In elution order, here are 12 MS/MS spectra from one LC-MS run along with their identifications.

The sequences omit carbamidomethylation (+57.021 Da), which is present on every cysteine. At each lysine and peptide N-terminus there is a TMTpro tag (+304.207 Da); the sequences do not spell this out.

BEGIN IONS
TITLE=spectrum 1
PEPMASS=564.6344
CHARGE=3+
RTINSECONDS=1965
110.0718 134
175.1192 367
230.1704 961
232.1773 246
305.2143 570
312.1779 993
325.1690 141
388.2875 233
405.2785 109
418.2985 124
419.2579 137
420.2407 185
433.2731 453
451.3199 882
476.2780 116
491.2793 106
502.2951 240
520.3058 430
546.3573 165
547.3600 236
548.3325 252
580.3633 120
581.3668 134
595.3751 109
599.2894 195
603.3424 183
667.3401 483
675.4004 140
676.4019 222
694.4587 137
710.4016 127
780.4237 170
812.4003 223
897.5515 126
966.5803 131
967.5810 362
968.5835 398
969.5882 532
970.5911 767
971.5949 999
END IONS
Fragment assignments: 175.1192 = y1 +R; 312.1779 = y2 +H; 599.2894 = y5 +TAD; 812.4003 = y7 +NV; 419.2579 = b1 +N; 520.3058 = b2 +T; 667.3401 = b3 +M(ox); 780.4237 = b4 +L; 502.2951 = b2-18; 603.3424 = b3-64; 110.0718 = imm(H); 305.2143 = whole tag
Assignment: NTM(ox)LVNVTADHR with an M+1 precursor [99%]
Modified residues: oxidation on M3
Observed mass: 1690.881 Da (M+1 peak)

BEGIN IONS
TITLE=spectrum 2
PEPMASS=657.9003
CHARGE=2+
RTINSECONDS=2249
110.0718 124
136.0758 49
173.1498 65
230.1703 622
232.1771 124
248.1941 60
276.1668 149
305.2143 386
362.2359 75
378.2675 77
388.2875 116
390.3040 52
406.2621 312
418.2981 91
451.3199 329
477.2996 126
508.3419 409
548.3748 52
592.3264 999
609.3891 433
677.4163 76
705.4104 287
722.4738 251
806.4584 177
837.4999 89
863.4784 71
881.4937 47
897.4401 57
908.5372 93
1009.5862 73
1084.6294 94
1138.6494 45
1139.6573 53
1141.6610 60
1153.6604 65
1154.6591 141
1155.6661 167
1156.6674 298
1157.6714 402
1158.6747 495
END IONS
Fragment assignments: 451.3199 = y1 +K; 508.3419 = y2 +G; 609.3891 = y3 +T; 722.4738 = y4 +I; 837.4999 = y5 +D; 908.5372 = y6 +A; 406.2621 = b1 +T; 477.2996 = b2 +A; 592.3264 = b3 +D; 705.4104 = b4 +I; 806.4584 = b5 +T; 863.4784 = b6 +G; 378.2675 = a1; 677.4163 = a4; 305.2143 = whole tag
Assignment: TADITGK with an M+1 precursor [99%]
Modified residues: only the fixed ones
Observed mass: 1313.786 Da (M+1 peak)

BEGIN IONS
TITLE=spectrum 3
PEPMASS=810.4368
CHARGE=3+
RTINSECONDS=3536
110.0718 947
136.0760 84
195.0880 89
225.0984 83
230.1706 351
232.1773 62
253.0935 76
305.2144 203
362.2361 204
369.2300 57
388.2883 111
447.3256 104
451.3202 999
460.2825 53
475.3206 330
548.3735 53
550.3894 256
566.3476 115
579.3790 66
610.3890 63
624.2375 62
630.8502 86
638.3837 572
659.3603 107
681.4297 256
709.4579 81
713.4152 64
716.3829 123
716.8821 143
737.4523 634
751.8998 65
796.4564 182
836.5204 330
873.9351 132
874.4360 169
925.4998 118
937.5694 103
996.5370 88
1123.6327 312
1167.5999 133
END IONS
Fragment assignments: 451.3202 = y1 +K; 550.3894 = y2 +V; 681.4297 = y3 +M; 796.4564 = y4 +D; 925.4998 = y5 +E; 996.5370 = y6 +A; 1167.5999 = y8 +GN; 362.2361 = b1 +G; 475.3206 = b2 +I; 638.3837 = b3 +Y; 737.4523 = b4 +V; 836.5204 = b5 +V; 937.5694 = b6 +T; 1123.6327 = b8 +AD; 630.8502 = b9(2+) +H; 659.3603 = b10(2+) +G; 716.3829 = b11(2+) +N; 751.8998 = b12(2+) +A; 873.9351 = b14(2+) +ED; 447.3256 = a2; 610.3890 = a3; 709.4579 = a4; 195.0880 = internal HG; 225.0984 = internal DH-28; 253.0935 = internal DH; 110.0718 = imm(H); 136.0760 = imm(Y); 305.2144 = whole tag; 716.8821 = b11(2+) M+1; 874.4360 = b14(2+) M+1
Assignment: GIYVVTADHGNAEDMVK with an M+2 precursor [99%]
Modified residues: only the fixed ones
Observed mass: 2428.289 Da (M+2 peak)

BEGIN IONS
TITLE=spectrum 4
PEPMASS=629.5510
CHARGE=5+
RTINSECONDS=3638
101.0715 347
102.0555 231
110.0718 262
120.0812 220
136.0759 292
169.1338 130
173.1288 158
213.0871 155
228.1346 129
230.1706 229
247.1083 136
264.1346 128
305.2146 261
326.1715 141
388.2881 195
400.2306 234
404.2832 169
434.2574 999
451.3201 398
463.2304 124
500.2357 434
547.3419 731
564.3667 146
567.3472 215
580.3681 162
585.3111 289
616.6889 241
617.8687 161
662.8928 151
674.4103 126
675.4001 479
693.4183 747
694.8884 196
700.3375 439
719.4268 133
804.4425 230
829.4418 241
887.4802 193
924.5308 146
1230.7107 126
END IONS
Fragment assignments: 451.3201 = y1 +K; 580.3681 = y2 +E; 693.4183 = y6(2+); 924.5308 = y10(2+); 616.6889 = y10(3+); 434.2574 = b1 +E; 547.3419 = b2 +L; 675.4001 = b3 +Q; 804.4425 = b4 +E; 887.4802 = b5-18; 228.1346 = internal VQ; 326.1715 = internal PVE; 463.2304 = internal PVEH; 101.0715 = imm(Q); 102.0555 = imm(E); 110.0718 = imm(H); 120.0812 = imm(F); 136.0759 = imm(Y); 305.2146 = whole tag
Assignment: ELQETVQYPVEHPEKFEK with an M+1 precursor [90%]
Modified residues: only the fixed ones
Observed mass: 3142.719 Da (M+1 peak)

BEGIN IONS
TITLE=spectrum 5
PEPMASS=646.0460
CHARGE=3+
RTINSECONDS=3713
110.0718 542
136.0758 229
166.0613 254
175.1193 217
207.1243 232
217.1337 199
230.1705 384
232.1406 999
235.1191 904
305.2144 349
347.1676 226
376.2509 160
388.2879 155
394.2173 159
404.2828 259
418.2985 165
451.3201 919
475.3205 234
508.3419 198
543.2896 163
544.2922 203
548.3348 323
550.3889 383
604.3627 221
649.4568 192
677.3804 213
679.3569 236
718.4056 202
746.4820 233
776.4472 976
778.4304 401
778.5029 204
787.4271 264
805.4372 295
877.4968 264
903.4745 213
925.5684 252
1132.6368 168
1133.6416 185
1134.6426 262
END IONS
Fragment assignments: 451.3201 = y1 +K; 550.3889 = y2 +V; 649.4568 = y3 +V; 778.5029 = y4 +E; 925.5684 = y5 +F; 548.3348 = b3 +SGV; 776.4472 = b5 +ID; 110.0718 = imm(H); 305.2144 = whole tag
Assignment: SGVIDPHFEVVK with an M+1 precursor [99%]
Modified residues: only the fixed ones
Observed mass: 1935.116 Da (M+1 peak)

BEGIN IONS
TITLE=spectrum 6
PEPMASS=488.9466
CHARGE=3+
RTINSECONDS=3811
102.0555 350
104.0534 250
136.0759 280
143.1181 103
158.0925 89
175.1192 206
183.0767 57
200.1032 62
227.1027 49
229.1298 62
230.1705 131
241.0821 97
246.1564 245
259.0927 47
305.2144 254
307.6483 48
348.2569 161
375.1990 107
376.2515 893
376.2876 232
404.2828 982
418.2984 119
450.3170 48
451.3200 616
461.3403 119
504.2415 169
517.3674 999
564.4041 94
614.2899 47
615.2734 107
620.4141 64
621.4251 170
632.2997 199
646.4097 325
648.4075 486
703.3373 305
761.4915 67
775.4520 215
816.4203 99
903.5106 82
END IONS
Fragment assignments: 175.1192 = y1 +R; 246.1564 = y2 +A; 375.1990 = y3 +E; 504.2415 = y4 +E; 632.2997 = y5 +Q; 703.3373 = y6 +A; 816.4203 = y7 +L; 404.2828 = b1 +V; 517.3674 = b2 +I; 648.4075 = b3 +M; 761.4915 = b4 +L; 158.0925 = y1-17; 229.1298 = y2-17; 614.2899 = y5-18; 615.2734 = y5-17; 307.6483 = y5-18(2+); 376.2876 = a1; 620.4141 = a3; 200.1032 = internal AQ; 241.0821 = internal EE-18; 259.0927 = internal EE; 102.0555 = imm(E); 104.0534 = imm(M); 305.2144 = whole tag
Assignment: VIMLAQEEAR with an M+1 precursor [99%]
Modified residues: only the fixed ones
Protein match: Chaperone protein ClpC1, chloroplastic (CLPC1, Q9FI56)
Protein's organism: Arabidopsis thaliana
Observed mass: 1463.818 Da (M+1 peak)

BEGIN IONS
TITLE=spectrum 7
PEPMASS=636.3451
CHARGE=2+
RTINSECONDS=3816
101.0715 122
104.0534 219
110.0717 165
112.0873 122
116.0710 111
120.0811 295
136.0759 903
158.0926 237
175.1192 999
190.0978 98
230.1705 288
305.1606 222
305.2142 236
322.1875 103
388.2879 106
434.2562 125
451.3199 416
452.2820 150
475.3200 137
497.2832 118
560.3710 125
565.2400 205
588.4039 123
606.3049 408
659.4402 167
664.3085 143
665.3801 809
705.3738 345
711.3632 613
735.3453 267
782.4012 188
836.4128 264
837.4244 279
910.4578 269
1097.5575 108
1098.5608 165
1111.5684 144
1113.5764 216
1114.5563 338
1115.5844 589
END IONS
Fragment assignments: 175.1192 = y1 +R; 322.1875 = y2 +F; 665.3801 = y5 +VML; 837.4244 = y7 +GD; 434.2562 = b1 +E; 606.3049 = b3 +GD; 705.3738 = b4 +V; 836.4128 = b5 +M; 158.0926 = y1-17; 305.1606 = y2-17; 104.0534 = imm(M); 112.0873 = imm(R-17); 120.0811 = imm(F); 305.2142 = whole tag
Assignment: EGDVMLFR with an M+1 precursor [99%]
Modified residues: only the fixed ones
Observed mass: 1270.676 Da (M+1 peak)

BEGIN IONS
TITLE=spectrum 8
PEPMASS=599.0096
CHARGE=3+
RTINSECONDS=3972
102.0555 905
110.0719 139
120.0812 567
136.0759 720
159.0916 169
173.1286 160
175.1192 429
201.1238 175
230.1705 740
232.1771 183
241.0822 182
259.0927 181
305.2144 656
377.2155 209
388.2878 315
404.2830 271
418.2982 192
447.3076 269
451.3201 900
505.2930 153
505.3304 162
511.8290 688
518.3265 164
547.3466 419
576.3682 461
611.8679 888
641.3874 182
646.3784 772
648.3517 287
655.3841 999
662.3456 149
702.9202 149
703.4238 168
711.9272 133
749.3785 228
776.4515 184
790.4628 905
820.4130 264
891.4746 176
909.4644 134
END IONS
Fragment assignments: 175.1192 = y1 +R; 377.2155 = y3 +TT; 662.3456 = y6 +GID; 749.3785 = y7 +S; 820.4130 = y8 +A; 404.2830 = b1 +V; 505.3304 = b2 +T; 576.3682 = b3 +A; 790.4628 = b5 +VD; 305.2144 = whole tag
Assignment: VTAVDLAASGIDTTR with an M+1 precursor [90%]
Modified residues: only the fixed ones
Observed mass: 1794.007 Da (M+1 peak)

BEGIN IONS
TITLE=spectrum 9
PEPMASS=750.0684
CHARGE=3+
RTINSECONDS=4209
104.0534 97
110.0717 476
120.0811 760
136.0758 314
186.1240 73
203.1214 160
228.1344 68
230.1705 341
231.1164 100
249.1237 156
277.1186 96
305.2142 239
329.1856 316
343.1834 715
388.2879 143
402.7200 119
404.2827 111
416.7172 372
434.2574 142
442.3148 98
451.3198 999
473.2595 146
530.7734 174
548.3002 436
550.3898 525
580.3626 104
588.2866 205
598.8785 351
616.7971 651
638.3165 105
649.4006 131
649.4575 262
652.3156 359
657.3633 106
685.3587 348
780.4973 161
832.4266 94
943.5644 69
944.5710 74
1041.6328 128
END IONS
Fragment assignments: 451.3198 = y1 +K; 550.3898 = y2 +V; 649.4575 = y3 +V; 780.4973 = y4 +M; 943.5644 = y5 +Y; 434.2574 = b1 +E; 548.3002 = b2 +N; 685.3587 = b3 +H; 343.1834 = b3(2+); 832.4266 = b4 +F; 416.7172 = b4(2+); 473.2595 = b5(2+) +L; 530.7734 = b6(2+) +D; 588.2866 = b7(2+) +D; 616.7971 = b8(2+) +G; 652.3156 = b9(2+) +A; 657.3633 = a3; 203.1214 = internal MV-28; 231.1164 = internal MV; 104.0534 = imm(M); 110.0717 = imm(H); 120.0811 = imm(F); 136.0758 = imm(Y); 305.2142 = whole tag; 944.5710 = y5 M+1
Assignment: ENHFLDDGAYMVVK with an M+2 precursor [99%]
Modified residues: only the fixed ones
Observed mass: 2247.183 Da (M+2 peak)

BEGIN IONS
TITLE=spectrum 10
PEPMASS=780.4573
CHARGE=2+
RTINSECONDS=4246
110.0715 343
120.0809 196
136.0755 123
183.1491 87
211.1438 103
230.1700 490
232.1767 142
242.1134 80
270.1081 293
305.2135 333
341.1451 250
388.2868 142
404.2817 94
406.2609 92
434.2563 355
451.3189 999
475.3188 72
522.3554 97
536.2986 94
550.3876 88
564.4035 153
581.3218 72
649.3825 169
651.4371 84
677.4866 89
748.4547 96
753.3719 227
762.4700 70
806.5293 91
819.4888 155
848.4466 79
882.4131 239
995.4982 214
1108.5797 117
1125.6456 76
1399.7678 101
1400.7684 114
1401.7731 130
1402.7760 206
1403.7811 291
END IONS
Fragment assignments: 451.3189 = y1 +K; 564.4035 = y2 +L; 677.4866 = y3 +L; 806.5293 = y4 +E; 1125.6456 = y7 +FGD; 434.2563 = b1 +E; 581.3218 = b2 +F; 753.3719 = b4 +GD; 882.4131 = b5 +E; 995.4982 = b6 +L; 1108.5797 = b7 +L; 406.2609 = a1; 120.0809 = imm(F); 305.2135 = whole tag
Assignment: EFGDELLK with an M+1 precursor [99%]
Modified residues: only the fixed ones
Observed mass: 1558.900 Da (M+1 peak)

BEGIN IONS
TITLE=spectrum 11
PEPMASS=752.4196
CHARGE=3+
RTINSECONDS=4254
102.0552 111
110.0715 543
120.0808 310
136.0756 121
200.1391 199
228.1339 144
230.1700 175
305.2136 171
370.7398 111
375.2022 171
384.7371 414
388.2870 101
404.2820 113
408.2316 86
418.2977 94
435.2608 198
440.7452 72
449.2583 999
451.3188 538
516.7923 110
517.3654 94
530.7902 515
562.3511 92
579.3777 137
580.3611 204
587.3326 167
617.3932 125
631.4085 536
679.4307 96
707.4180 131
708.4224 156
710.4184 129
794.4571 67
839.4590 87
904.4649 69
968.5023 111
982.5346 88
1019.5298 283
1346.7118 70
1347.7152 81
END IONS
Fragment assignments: 451.3188 = y1 +K; 579.3777 = y2 +Q; 710.4184 = y3 +M; 839.4590 = y4 +E; 968.5023 = y5 +E; 404.2820 = b1 +V; 517.3654 = b2 +L; 631.4085 = b3 +N; 384.7371 = b4(2+) +H; 449.2583 = b5(2+) +E; 530.7902 = b6(2+) +Y; 587.3326 = b7(2+) +L; 562.3511 = y2-17; 440.7452 = b5-17(2+); 200.1391 = internal LN-28; 228.1339 = internal LN; 102.0552 = imm(E); 110.0715 = imm(H); 136.0756 = imm(Y); 305.2136 = whole tag
Assignment: VLNHEYLIEEMQK with an M+1 precursor [99%]
Modified residues: only the fixed ones
Observed mass: 2254.237 Da (M+1 peak)

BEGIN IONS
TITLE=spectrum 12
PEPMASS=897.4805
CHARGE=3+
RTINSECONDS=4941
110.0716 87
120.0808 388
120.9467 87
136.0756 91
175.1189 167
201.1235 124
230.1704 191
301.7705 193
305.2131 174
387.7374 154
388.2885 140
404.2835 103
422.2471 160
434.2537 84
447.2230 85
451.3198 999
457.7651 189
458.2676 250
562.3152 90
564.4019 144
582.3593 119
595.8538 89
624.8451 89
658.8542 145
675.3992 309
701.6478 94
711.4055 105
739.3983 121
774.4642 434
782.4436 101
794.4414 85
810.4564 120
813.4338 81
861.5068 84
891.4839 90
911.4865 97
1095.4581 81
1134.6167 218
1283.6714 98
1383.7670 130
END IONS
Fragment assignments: 451.3198 = y1 +K; 582.3593 = y2 +M; 711.4055 = y3 +E; 782.4436 = y4 +A; 911.4865 = y5 +E; 1283.6714 = y9; 434.2537 = b1 +E; 562.3152 = b3 +GA; 675.3992 = b4 +I; 774.4642 = b5 +V; 861.5068 = b6 +S; 1134.6167 = b9 +ASD; 201.1235 = internal IS; 305.2131 = whole tag
Assignment: EGAIVSASDISAAMVAEAEMK with an M+2 precursor [99%]
Modified residues: only the fixed ones
Protein match: Magnesium protoporphyrin IX methyltransferase, chloroplastic (CHLM, Q9SW18)
Protein's organism: Arabidopsis thaliana
Observed mass: 2689.420 Da (M+2 peak)

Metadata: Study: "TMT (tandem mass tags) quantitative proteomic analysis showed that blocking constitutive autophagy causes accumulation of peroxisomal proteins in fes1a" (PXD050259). Taxonomy: Arabidopsis thaliana. Recorded for this sample: material: seedlings; medium: MS solid medium. The peptides come from proteins digested with trypsin. Acquisition: HCD on Q Exactive HF.